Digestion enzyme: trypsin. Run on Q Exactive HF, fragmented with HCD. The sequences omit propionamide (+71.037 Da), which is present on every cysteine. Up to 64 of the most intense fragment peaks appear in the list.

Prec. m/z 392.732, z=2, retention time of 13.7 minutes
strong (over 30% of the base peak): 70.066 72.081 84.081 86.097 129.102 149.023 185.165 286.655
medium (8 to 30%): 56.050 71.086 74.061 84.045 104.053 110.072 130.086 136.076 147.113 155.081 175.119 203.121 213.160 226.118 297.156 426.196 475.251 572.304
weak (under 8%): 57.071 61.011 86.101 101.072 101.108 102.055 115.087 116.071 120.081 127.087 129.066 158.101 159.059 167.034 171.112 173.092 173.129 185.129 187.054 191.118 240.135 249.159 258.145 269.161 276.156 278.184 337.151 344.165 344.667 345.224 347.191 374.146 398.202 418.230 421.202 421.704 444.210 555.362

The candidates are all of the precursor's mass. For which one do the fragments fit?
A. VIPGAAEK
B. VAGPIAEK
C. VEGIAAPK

A, peptide VIPGAAEK.

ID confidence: almost certain
Fragment annotation: {"L/I immonium": 86.097, "a_2": 185.165, "y_6++": 286.655, "P immonium": 70.066, "V immonium": 72.081, "y_1-H2O": 129.102, "K-NH3 immonium": 84.081, "b_2": 213.160, "y_1": 147.113, "y_6": 572.304, "internal PGA": 226.118, "y_5": 475.251, "internal PGAA": 297.156, "y_1-NH3": 130.086, "E-H2O immonium": 84.045, "internal PG": 155.081, "internal PGAAE": 426.196, "y_3": 347.191, "y_2-H2O": 258.145, "y_4": 418.230, "internal GA-CO": 101.072, "y_2": 276.156, "E immonium": 102.055, "internal GA": 129.066, "internal PG-CO": 127.087, "K immonium": 101.108}